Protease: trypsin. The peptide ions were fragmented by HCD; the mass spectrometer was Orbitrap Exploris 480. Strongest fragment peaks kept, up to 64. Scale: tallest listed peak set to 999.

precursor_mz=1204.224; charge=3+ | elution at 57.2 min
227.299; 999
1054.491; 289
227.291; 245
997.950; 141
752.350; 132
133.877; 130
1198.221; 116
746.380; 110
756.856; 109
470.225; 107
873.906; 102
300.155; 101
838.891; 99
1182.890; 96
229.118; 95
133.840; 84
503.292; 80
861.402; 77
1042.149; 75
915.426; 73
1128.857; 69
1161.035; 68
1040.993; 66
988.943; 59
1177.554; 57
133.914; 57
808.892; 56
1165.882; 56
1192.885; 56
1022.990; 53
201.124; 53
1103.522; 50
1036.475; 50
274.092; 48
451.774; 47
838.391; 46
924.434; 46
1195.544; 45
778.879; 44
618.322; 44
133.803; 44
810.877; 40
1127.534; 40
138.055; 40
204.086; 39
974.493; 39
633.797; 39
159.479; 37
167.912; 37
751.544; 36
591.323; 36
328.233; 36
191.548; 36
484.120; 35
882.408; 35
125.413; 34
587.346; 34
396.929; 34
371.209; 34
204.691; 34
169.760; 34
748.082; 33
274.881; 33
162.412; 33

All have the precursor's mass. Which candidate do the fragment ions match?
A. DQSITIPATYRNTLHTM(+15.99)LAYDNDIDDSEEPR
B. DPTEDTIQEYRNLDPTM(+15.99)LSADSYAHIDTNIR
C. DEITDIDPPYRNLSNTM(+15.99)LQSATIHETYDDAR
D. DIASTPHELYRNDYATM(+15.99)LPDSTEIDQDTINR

D, i.e. DIASTPHELYRNDYATM(+15.99)LPDSTEIDQDTINR. Match counts for b and y ions: 0 for A, 2 for B, 0 for C and 18 for D.

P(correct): 99%
Annotated peaks: y4 = 503.292; y5 = 618.322; y6 = 746.380; y7 = 861.402; y8 = 974.493; y9 = 1103.522; y13^2 = 752.350; y14^2 = 808.892; y15^2 = 882.408; y30^3 = 1165.882; b2 = 229.118; b3 = 300.155; b10 = 1127.534; b13^2 = 756.856; b14^2 = 838.391; b15^2 = 873.906; b16^2 = 924.434; b17^2 = 997.950; b18^2 = 1054.491; b5-H2O = 470.225; b16-H2O^2 = 915.426; b17-H2O^2 = 988.943; b21-NH3^2 = 1195.544; a2 = 201.124; parent-CH4SO^3 = 1182.890; parent-H2O^3 = 1198.221